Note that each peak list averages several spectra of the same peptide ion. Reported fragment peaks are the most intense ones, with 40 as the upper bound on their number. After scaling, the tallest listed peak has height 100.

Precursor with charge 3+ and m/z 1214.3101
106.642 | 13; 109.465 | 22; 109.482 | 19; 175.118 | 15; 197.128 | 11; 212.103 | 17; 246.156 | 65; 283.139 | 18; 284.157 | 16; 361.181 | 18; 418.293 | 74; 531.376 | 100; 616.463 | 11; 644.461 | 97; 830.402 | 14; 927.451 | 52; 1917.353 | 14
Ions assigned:
y(1): 175.118
y(2): 246.156
y(3): 361.181
y(8): 830.402
y(9): 927.451
b(1): 418.293
b(2): 531.376
b(3): 644.461
a(3): 616.463
internal PV: 197.128
internal PN: 212.103
internal PNA: 283.139
internal SPV: 284.157
Putative peptide: [iTRAQ8plex]-ILIPNASVLSLSQLQC[Carbamidomethyl]SPVSSSQPPLSGDDAR
ID confidence: very likely, 90%
Calculated monoisotopic mass: 3639.9085 Da
Matched intensity: 88%
Bond coverage: 8 of 31
Organism: Arabidopsis thaliana
Residues whose order the peaks leave open: P4-Q23, P25-D29

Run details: Taxon: Arabidopsis thaliana. Fragment ions were generated by HCD.